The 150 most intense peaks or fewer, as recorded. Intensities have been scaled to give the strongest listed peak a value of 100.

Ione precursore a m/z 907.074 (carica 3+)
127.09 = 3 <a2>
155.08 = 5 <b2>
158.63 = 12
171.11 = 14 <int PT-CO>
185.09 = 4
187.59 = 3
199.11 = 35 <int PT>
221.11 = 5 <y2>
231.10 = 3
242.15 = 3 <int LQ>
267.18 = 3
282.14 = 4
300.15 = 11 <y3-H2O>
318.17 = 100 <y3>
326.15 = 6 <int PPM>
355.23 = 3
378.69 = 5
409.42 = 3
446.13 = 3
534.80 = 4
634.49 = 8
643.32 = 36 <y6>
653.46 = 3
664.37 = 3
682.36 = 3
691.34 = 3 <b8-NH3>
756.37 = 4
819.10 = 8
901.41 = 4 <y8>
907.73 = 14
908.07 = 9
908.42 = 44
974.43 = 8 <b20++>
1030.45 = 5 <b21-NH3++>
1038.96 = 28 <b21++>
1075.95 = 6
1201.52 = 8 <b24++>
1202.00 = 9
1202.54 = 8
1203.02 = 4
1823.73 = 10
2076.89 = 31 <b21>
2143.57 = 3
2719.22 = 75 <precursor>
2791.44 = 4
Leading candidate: GPVPAATNGC[+57.0215]TGDANGHLQEEPPMPTT
Assignment confidence: 60%
Alternative assignments: something unlisted (prob. 40%)
Precursor neutral mass: 2718.200 Da

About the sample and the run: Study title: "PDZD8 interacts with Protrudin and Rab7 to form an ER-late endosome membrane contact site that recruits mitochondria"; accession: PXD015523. The sample was obtained from Homo sapiens. Protein digestion was performed with trypsin. Source instrument: Q Exactive Plus. Fragments with a clear isotope pattern were recalculated as singly charged ions.